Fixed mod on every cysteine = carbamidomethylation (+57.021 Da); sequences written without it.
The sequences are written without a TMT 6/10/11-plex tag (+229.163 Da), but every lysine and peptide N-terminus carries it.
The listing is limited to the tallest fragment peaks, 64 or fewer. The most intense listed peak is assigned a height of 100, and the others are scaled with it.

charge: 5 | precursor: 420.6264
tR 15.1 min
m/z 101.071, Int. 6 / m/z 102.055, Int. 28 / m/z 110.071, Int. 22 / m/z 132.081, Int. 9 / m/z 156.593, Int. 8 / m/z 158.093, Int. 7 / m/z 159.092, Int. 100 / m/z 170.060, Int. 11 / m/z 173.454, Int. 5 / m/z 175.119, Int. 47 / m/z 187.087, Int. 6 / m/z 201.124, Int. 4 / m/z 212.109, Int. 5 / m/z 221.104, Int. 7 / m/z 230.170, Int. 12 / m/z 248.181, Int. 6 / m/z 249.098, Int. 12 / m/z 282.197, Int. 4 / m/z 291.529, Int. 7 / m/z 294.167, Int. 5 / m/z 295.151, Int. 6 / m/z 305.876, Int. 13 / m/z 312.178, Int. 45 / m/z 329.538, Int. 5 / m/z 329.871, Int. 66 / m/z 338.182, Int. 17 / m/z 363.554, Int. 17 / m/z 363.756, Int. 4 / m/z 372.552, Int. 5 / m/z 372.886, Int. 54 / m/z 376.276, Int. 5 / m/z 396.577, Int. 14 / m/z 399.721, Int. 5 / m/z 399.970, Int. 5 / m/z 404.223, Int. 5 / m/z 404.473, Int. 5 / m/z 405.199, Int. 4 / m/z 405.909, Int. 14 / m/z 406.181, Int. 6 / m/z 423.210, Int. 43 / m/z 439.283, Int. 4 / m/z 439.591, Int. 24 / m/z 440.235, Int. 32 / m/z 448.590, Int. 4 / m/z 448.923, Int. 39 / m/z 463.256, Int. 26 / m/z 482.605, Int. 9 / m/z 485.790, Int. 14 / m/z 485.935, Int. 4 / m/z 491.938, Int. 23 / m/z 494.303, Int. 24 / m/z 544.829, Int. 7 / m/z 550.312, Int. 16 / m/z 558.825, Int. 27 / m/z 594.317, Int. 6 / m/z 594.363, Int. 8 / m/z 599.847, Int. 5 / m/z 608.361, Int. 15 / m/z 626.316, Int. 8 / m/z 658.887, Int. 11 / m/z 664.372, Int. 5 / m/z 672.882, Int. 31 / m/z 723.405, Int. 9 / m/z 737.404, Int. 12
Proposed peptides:
1. RKEDEVEEWQHR (prob. 99%)
Modified residues: only the fixed ones
Formula: C85[13C]8H145N25[15N]2O28
Theoretical neutral mass: 2098.0961 Da
Share of listed intensity explained: 72%
Protein match: Ezrin (EZR, P15311)
Residues: 437-448
Taxon: Homo sapiens
Neutral mass: 2098.096 Da
Residues the ladder does not order: R1-E3
Explained peaks: 101.071 Q immonium | 102.055 E immonium | 110.071 H immonium | 156.593 y2²⁺ | 158.093 y1-NH3 | 159.092 W immonium | 175.119 y1 | 212.109 y3-NH3²⁺ | 230.170 intact tag | 291.529 b3³⁺ | 294.167 y2-H2O | 295.151 y2-NH3 | 312.178 y2 | 329.871 b4³⁺ | 363.756 b2-NH3²⁺ | 372.886 b5³⁺ | 405.909 b6³⁺ | 423.210 y3-NH3 | 440.235 y3 | 448.923 b7³⁺ | 485.790 b4-NH3²⁺ | 491.938 b8³⁺ | 494.303 b4²⁺ | 550.312 b5-NH3²⁺ | 558.825 b5²⁺ | 599.847 b6-NH3²⁺ | 608.361 b6²⁺ | 626.316 y4 | 664.372 b7-NH3²⁺ | 672.882 b7²⁺ | 737.404 b8²⁺

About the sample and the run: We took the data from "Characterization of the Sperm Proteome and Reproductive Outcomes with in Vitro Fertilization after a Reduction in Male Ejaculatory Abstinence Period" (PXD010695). Source organism: Homo sapiens. Sample details: material: sperm from semen; clinical group: normal. Protein cleavage by trypsin. Recorded with HCD fragmentation (instrument: Orbitrap Fusion).